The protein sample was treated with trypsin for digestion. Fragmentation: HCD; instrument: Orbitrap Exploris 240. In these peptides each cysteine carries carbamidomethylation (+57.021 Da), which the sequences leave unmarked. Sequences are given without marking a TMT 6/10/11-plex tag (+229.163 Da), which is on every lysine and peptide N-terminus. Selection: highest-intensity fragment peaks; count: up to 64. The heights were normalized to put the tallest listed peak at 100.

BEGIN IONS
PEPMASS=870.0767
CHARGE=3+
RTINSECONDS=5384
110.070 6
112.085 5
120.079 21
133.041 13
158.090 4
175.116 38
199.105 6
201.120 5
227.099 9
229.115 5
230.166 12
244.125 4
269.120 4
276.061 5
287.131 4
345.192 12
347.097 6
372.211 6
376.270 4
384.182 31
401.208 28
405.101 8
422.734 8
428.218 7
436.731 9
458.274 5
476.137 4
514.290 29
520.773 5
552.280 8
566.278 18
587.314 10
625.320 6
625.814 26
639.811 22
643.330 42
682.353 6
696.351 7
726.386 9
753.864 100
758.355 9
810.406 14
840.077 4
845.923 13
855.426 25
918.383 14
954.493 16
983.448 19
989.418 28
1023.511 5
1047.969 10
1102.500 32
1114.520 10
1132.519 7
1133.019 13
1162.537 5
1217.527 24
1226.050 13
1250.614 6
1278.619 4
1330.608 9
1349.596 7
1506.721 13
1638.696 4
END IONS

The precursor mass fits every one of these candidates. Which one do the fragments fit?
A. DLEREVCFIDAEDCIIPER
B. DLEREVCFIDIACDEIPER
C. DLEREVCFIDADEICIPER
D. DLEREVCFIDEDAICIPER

Candidate B, DLEREVCFIDIACDEIPER.

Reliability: very strong, 99%
Interpreted peaks: 175.116 (y1), 401.208 (y3), 514.290 (y4), 643.330 (y5), 758.355 (y6), 918.383 (y7), 989.418 (y8), 1102.500 (y9), 1217.527 (y10), 1330.608 (y11), 1132.519 (y18^2), 345.192 (b1), 458.274 (b2), 587.314 (b3), 372.211 (b4^2), 436.731 (b5^2), 566.278 (b7^2), 1278.619 (b8), 639.811 (b8^2), 696.351 (b9^2), 1506.721 (b10), 753.864 (b10^2), 810.406 (b11^2), 845.923 (b12^2), 983.448 (b14^2), 1047.969 (b15^2), 158.090 (y1-NH3), 287.131 (y2-NH3), 384.182 (y3-NH3), 625.320 (y5-H2O), 726.386 (b4-NH3), 855.426 (b5-NH3), 428.218 (b5-NH3^2), 954.493 (b6-NH3), 1114.520 (b7-NH3), 1250.614 (a8), 199.105 (int(PE-CO)), 201.120 (int(EV-CO)), 227.099 (int(PE)), 229.115 (int(EV)), 276.061 (int(CD)), 347.097 (int(ACD)), 405.101 (int(CDE)), 476.137 (int(ACDE)), 112.085 (immonium R-NH3), 120.079 (immonium F), 133.041 (immonium C(cam)), 230.166 (intact tag), 1133.019 (y18^2 iso1)